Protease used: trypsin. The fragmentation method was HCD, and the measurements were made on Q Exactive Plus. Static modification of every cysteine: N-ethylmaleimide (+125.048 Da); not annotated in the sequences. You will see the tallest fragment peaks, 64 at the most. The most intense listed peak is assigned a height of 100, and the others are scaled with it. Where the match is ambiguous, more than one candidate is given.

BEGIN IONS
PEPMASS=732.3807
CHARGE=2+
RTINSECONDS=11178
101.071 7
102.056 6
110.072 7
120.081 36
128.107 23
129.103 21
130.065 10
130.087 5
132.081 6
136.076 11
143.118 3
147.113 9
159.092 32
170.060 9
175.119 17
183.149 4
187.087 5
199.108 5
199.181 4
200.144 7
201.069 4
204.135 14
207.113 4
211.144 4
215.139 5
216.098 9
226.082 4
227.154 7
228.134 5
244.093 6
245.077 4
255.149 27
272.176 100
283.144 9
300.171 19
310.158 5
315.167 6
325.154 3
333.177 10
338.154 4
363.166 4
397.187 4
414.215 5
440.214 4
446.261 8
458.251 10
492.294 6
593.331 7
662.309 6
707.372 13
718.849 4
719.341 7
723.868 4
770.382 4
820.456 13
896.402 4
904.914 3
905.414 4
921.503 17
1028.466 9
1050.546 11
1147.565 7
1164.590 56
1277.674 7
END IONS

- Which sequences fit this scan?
  #1 WINETLNFIEGK, 0.99

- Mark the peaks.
  * 102.056 = E immonium
* 120.081 = F immonium
* 129.103 = y1-H2O
* 130.087 = y1-NH3
* 147.113 = y1
* 159.092 = W immonium
* 204.135 = y2
* 215.139 = int(TL)
* 216.098 = int(NE-CO)
* 226.082 = int(NE-H2O)
* 228.134 = int(IN)
* 244.093 = int(NE)
* 272.176 = a2
* 300.171 = b2
* 315.167 = y3-H2O
* 333.177 = y3
* 397.187 = b3-NH3
* 414.215 = b3
* 446.261 = y4
* 593.331 = y5
* 707.372 = y6
* 723.868 = p-NH3++
* 820.456 = y7
* 921.503 = y8
* 1050.546 = y9
* 1147.565 = y10-NH3
* 1164.590 = y10
* 1277.674 = y11